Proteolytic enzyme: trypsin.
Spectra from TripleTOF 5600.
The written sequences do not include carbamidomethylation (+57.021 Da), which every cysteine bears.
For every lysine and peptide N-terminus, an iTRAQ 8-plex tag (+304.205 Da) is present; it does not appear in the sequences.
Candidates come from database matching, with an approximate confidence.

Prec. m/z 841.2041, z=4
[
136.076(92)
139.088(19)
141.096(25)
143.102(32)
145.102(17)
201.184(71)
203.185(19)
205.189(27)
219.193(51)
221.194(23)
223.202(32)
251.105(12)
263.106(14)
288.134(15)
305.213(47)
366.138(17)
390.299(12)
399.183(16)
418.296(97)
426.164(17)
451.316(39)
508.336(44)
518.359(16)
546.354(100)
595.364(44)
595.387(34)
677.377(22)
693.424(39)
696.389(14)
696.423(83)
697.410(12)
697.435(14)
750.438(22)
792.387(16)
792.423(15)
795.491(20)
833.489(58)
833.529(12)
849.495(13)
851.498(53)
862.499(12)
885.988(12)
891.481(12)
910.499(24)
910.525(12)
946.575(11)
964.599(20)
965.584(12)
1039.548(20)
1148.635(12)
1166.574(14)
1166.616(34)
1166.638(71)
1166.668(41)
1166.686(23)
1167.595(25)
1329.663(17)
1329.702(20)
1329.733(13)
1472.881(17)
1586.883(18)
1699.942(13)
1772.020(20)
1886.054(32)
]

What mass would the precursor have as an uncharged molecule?
The expression (m/z − 1.00728) × 4 evaluates to 3360.787 Da.

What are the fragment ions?
451.316 = y1 | 508.336 = y2 | 595.364 = y3 | 696.423 = y4 | 795.491 = y5 | 910.525 = y6 | 1039.548 = y7 | 1586.883 = y9 | 1699.942 = y10 | 1886.054 = y12 | 418.296 = b1 | 546.354 = b2 | 693.424 = b3 | 750.438 = b4 | 851.498 = b5 | 1166.638 = b8 | 1329.702 = b9 | 833.489 = b5-H2O | 946.575 = b6-H2O | 1148.635 = b8-H2O | 390.299 = a1 | 518.359 = a2 | 426.164 = int DYF | 677.377 = int DKE | 136.076 = imm. Y | 305.213 = whole tag

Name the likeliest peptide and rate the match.
IQFGTLSDYFDALDKEDVTSGK
Estimated probability: 0.99

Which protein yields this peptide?
Alpha-mannosidase (MAN2A1, A0ABI7Y408), residues 460 to 481.

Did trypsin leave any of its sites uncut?
No cut occurred after K15, so the count is 1.

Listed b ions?
b1, b2, b3, b4, b5, b8 and b9.

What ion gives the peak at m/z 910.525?
The signal at m/z 910.525 is annotated y6: the last 6 residues (DVTSGK), charge 1+.